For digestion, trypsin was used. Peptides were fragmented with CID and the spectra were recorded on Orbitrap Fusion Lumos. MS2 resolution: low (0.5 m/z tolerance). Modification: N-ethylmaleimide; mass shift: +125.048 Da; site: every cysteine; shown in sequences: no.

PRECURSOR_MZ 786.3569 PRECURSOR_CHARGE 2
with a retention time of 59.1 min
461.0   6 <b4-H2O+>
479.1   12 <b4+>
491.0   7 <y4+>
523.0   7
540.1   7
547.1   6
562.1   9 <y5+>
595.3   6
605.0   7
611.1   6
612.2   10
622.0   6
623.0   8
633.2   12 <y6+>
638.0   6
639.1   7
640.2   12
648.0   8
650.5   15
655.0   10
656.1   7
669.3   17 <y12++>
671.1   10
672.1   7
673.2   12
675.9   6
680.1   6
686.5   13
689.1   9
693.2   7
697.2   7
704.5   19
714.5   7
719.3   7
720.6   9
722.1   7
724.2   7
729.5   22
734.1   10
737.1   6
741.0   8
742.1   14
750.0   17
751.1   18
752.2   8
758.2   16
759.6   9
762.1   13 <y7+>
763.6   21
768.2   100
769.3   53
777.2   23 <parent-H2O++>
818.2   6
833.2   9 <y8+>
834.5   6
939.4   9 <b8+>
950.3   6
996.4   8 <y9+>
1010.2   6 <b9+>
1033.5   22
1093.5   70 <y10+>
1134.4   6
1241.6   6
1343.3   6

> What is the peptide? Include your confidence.
FSDEPYAEAANVMK
Reliability: 0.99
Alternatives: none found

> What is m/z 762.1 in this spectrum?
The ion y7+ gives the peak at m/z 762.1; it corresponds to the last 7 residues (EAANVMK), charge 1+.